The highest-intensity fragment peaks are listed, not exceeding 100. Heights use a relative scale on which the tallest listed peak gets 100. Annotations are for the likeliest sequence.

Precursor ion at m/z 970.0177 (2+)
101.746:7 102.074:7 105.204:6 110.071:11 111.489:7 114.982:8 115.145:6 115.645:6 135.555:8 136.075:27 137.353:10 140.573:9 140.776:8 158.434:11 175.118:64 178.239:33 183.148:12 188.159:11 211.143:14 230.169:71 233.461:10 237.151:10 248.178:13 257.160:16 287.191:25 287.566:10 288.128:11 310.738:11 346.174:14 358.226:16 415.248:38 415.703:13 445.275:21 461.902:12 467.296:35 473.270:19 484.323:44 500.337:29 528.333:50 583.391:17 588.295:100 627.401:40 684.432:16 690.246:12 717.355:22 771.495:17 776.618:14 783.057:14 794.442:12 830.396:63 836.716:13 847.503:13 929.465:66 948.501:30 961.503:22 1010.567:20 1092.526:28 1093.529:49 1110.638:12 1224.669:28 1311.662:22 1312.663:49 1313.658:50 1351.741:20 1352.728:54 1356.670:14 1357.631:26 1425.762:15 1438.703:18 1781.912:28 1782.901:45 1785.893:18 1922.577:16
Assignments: {"175.12": "y1 +R", "484.32": "y4 +PLV", "583.39": "y5 +V", "684.43": "y6 +T", "847.50": "y7 +Y", "1010.57": "y8 +Y", "1351.74": "y11 +QNV", "287.19": "b1 +[TMT6plex]-G", "473.27": "b2 +W", "588.30": "b3 +D", "830.40": "b5 +QN", "929.47": "b6 +V", "1092.53": "b7 +Y", "257.16": "y2-NH3", "467.30": "y4-NH3", "415.25": "y7-H2O++", "445.28": "a2", "961.50": "prec-NH3++", "136.08": "imm(Y)", "230.17": "tag ion"}
Best match: [TMT6plex]-GWDQNVYYTVPLVR (prob. 99%)
Calculated mass: 1938.0202 Da | Error: +0.3 ppm | Backbone bonds with an ion: 10 of 13 | Protein: NIPSNAP domain-containing protein (NIPSNAP1, A0ABI7ZCK1) | Location: 301-314 | Precursor neutral mass: 1938.021 Da | Residues whose order the peaks leave open: Q4-N5, P11-V13

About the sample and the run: The sample was prepared from Felis catus. Sample details: material: kidney cortex. Proteolysis was carried out with trypsin. Recorded on Orbitrap Fusion Lumos.